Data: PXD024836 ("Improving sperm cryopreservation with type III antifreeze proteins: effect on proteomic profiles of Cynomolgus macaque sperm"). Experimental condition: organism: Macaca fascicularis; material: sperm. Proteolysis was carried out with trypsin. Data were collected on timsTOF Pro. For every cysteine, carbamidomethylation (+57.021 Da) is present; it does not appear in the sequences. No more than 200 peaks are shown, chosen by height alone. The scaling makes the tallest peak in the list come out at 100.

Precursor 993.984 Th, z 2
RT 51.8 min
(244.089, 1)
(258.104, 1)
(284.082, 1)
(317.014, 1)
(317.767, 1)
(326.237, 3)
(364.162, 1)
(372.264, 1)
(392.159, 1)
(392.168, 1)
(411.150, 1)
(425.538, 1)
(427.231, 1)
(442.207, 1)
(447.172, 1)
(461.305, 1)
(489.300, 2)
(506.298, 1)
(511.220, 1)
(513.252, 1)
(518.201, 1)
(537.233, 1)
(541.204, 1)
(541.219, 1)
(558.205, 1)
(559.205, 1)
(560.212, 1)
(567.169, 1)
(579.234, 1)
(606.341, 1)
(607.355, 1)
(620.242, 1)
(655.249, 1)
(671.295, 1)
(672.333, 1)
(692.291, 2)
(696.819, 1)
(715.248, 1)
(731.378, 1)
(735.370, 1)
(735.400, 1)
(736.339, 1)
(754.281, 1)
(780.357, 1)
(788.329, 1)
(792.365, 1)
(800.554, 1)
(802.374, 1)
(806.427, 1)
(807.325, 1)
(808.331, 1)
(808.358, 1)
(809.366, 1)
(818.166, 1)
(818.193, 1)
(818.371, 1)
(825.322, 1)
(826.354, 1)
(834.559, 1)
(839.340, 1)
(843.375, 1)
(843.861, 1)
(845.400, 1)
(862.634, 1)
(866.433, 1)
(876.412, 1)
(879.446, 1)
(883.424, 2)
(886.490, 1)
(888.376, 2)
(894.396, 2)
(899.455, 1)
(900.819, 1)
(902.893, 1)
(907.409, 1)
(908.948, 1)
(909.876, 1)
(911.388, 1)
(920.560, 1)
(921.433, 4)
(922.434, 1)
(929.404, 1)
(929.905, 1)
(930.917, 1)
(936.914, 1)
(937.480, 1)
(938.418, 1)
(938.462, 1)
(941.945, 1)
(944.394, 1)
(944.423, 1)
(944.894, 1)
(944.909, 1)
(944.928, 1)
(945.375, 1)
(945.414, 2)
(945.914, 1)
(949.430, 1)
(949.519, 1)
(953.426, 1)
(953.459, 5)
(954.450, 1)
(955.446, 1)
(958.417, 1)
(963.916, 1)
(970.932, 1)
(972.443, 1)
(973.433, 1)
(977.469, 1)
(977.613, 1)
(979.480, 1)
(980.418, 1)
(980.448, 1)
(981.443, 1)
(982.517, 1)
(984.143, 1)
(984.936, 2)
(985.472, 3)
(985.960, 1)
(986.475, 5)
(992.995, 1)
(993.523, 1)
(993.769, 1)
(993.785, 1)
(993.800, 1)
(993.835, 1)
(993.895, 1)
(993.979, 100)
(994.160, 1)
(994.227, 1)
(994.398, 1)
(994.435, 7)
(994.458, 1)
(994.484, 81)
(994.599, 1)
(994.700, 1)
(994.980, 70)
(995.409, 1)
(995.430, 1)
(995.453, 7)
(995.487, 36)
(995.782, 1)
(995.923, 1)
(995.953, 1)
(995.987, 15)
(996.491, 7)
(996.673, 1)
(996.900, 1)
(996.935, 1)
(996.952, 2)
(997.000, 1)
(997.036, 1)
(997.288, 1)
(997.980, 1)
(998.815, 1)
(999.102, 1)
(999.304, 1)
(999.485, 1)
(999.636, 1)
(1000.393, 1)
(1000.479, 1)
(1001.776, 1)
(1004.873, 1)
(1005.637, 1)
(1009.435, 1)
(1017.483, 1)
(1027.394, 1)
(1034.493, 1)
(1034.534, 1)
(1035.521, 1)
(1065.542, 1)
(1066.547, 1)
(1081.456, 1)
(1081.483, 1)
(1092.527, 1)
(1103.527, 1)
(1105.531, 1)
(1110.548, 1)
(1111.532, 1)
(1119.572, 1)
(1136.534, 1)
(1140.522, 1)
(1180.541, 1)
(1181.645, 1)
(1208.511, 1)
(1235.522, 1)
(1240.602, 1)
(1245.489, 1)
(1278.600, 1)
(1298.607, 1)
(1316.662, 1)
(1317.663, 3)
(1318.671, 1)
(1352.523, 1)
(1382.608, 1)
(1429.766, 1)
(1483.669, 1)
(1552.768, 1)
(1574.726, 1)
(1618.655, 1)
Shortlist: none found
Neutral mass: 1985.953 Da